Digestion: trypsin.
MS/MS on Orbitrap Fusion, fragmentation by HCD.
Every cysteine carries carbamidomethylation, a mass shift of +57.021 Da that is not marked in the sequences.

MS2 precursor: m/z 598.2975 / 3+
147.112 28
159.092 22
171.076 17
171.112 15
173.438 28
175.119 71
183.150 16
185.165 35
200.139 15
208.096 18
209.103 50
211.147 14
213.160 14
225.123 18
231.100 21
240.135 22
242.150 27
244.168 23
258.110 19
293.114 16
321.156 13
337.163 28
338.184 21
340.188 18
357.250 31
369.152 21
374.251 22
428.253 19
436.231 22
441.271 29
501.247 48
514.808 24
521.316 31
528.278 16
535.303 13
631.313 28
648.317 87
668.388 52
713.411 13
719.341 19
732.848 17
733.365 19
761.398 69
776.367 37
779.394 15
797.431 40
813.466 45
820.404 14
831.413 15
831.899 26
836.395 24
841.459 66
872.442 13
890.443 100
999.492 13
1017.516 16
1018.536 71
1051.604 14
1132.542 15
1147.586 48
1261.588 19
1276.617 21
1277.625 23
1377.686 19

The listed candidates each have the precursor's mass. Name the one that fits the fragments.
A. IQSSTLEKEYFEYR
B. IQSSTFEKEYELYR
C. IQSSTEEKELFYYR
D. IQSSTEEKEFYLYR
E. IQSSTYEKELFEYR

Option C. How many b and y ions match? 7 for A, 7 for B, 13 for C, 11 for D and 7 for E.

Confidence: almost certain, 99%
Fragment assignments:
175.119  y1
225.123  b2-NH3
231.100  internal-TE
242.150  b2
321.156  y2-NH3
338.184  y2
501.247  y3
648.317  y4
719.341  b12-H2O²⁺
732.848  y11²⁺
761.398  y5
776.367  y12²⁺
831.899  y13-NH3²⁺
872.442  y6-H2O
890.443  y6
1018.536  y7
1147.586  y8
1276.617  y9
1277.625  y9 13C
1377.686  y10